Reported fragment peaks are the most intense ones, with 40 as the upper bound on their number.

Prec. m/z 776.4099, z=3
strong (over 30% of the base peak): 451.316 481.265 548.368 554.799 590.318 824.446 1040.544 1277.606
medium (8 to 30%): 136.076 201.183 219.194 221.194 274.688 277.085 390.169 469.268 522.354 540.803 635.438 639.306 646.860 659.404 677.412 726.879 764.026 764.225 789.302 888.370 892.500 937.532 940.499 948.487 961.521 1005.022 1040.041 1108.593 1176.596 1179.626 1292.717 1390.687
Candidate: [iTRAQ8plex]-LGTTTNS[Phospho]FALLM[Oxidation]EPK[iTRAQ8plex]
Conf.: more likely than not, 70%
Lower-ranked matches: [iTRAQ8plex]-LGTT[Phospho]TNSFALLM[Oxidation]EPK[iTRAQ8plex] [less likely, 10%]; [iTRAQ8plex]-LGT[Phospho]TTNSFALLM[Oxidation]EPK[iTRAQ8plex] [less likely, 10%]; [iTRAQ8plex]-LGTTT[Phospho]NSFALLM[Oxidation]EPK[iTRAQ8plex] [less likely, 5%]
Peak identities, assuming the first: 274.688 = y2++, 277.085 = M[Oxidation]E internal, 390.169 = LM[Oxidation]E internal, 451.316 = y1+, 469.268 = y5++, 548.368 = y2+, 659.404 = b4-H2O+, 677.412 = b4+, 824.446 = y4+, 892.500 = b6+, 937.532 = y5+, 961.521 = b7-H3PO4+, 1108.593 = b8-H3PO4+, 1179.626 = b9-H3PO4+, 1277.606 = b9+, 1292.717 = b10-H3PO4+, 1390.687 = b10+

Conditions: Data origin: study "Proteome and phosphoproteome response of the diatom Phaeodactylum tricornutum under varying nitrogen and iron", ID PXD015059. Sample species: Phaeodactylum tricornutum. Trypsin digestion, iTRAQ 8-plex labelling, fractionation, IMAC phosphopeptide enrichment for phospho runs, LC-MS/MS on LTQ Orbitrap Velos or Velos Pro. Sample details: material: cells; fraction: fraction 1. Recorded on LTQ Orbitrap Velos.